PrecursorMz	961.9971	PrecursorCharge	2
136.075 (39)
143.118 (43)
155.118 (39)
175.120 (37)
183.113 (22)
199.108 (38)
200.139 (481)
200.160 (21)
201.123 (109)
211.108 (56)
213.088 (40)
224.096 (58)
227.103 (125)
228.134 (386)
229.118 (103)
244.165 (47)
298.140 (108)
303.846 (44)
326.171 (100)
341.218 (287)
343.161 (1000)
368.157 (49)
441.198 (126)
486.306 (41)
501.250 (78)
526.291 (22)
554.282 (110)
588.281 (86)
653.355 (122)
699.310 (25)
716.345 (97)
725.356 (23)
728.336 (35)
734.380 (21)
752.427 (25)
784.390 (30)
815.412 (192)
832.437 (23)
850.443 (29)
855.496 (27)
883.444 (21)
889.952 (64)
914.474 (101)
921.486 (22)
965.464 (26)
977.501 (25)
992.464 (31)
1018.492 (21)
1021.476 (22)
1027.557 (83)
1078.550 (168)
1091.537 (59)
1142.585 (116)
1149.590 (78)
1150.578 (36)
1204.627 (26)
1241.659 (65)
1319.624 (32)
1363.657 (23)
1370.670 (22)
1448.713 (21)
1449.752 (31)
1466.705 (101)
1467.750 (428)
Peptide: [Carbamidomethyl]-GLDIPEVDLVVQSC[Carbamidomethyl]PPK [0.75]
Measured neutral mass: 1921.980 Da
Fragment ions: 244.165 (y(2)); 341.218 (y(3)); 501.250 (y(4)); 588.281 (y(5)); 716.345 (y(6)); 815.412 (y(7)); 914.474 (y(8)); 1027.557 (y(9)); 1142.585 (y(10)); 1241.659 (y(11)); 1467.750 (y(13)); 734.380 (y(13)²⁺); 228.134 (b(2)); 343.161 (b(3)); 699.310 (y(6)-NH3); 1449.752 (y(13)-H2O); 200.139 (a(2)); 199.108 (internal-PE-CO); 201.123 (internal-LD-CO); 227.103 (internal-PE); 229.118 (internal-LD); 326.171 (internal-DIP); 441.198 (internal-PEVD); 554.282 (internal-PEVDL); 653.355 (internal-PEVDLV)

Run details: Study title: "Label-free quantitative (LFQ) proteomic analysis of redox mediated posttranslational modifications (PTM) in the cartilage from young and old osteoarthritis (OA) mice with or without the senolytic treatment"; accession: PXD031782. Derived from Mus musculus. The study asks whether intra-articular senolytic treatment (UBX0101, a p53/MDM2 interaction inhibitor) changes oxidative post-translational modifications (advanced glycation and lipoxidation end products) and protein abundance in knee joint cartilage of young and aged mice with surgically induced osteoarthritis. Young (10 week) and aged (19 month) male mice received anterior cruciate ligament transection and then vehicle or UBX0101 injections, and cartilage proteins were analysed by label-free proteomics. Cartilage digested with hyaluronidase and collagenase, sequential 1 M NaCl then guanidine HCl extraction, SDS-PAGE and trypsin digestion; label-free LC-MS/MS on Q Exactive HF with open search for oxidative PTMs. Experimental condition: strain: C57BL/6; material: knee joint cartilage; health: osteoarthritis (anterior cruciate ligament transection). Proteolytic enzyme: trypsin. The peptides were measured on Q Exactive HF.